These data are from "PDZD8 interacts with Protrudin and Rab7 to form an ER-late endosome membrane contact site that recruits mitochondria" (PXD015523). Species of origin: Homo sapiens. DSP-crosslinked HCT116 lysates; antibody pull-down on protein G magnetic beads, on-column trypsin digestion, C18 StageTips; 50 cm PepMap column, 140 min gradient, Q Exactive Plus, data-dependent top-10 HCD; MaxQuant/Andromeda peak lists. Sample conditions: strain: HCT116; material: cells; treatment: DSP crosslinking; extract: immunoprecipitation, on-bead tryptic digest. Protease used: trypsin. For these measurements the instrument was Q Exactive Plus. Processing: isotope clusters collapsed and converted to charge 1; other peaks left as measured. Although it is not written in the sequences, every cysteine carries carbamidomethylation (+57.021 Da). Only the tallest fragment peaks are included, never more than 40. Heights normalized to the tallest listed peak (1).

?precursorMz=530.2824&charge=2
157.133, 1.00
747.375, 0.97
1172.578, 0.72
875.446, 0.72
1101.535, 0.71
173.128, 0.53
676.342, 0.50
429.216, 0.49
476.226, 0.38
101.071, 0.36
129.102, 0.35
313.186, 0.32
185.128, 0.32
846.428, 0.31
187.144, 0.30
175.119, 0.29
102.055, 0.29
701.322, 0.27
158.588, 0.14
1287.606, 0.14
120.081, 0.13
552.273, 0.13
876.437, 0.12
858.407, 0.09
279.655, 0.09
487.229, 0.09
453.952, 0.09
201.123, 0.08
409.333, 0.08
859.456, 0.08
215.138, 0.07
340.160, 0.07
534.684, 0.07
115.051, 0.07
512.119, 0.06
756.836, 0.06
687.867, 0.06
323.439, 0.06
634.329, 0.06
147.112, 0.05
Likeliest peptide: ALQASLWDR
ID confidence: very strong
Modified residues: none; Calculated monoisotopic mass: 1058.5509 Da; Mass error: -0.6 ppm; Bond coverage: 5 of 8; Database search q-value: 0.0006; Protein: Rhomboid-related protein 4 (RHBDD1, Q8TEB9); Observed mass: 1058.550 Da; Residues the ladder does not order: A1-L2, S5-L6, W7-D8
Marked peaks: a2 157.13 | y6 747.38 | y7 875.45 | int(SL-CO) 173.13 | y5 676.34 | y7-H2O^2 429.22 | y3 476.23 | Q immonium 101.07 | b3 313.19 | b2 185.13 | y1 175.12 | y7-NH3 858.41 | int(SL) 201.12